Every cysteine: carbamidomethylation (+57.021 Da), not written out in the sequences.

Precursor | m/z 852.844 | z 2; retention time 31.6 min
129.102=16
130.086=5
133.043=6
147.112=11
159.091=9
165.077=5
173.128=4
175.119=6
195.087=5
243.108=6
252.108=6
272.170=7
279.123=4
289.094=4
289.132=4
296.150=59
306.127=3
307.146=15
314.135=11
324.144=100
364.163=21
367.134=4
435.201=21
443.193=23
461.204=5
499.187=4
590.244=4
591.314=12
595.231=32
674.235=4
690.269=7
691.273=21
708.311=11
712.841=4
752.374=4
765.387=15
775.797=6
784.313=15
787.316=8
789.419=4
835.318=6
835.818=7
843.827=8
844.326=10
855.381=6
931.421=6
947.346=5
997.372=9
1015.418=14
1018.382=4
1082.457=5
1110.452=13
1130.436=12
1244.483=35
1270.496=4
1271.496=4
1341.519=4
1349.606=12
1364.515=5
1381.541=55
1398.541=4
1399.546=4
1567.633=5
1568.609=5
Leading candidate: HWHNDCFICAGCK, probability 0.99
Theoretical neutral mass: 1703.6755 Da; Share of listed intensity explained: 78%; Precursor neutral mass: 1703.673 Da
Peak identities: 324.144: b2, 296.150: a2, 1381.541: y11, 1244.483: y10, 595.231: y5, 443.193: b3-H2O, 435.201: y4, 691.273: y11^2, 364.163: y3, 129.102: y1-H2O, 307.146: y2, 784.313: y12^2, 1015.418: y8, 1110.452: b8, 1130.436: y9, 708.311: y6, 147.112: y1, 844.326: precursor-NH3^2, 159.091: imm. W, 997.372: b7, 690.269: b5, 855.381: y7, 252.108: int. HN, 133.043: imm. C(cam), 775.797: y12-NH3^2, 461.204: b3, 130.086: y1-NH3, 1567.633: y12, 1364.515: y11-NH3, 1082.457: a8, 499.187: b7^2, 367.134: int. HND, 1341.519: b10, 1399.546: b11 13C, 289.132: y2-H2O, 289.094: int. CAG, 1398.541: b11

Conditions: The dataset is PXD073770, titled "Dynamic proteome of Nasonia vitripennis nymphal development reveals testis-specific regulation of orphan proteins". Sampled organism(s): Nasonia vitripennis. The protease here was trypsin. Recorded on Q Exactive HF.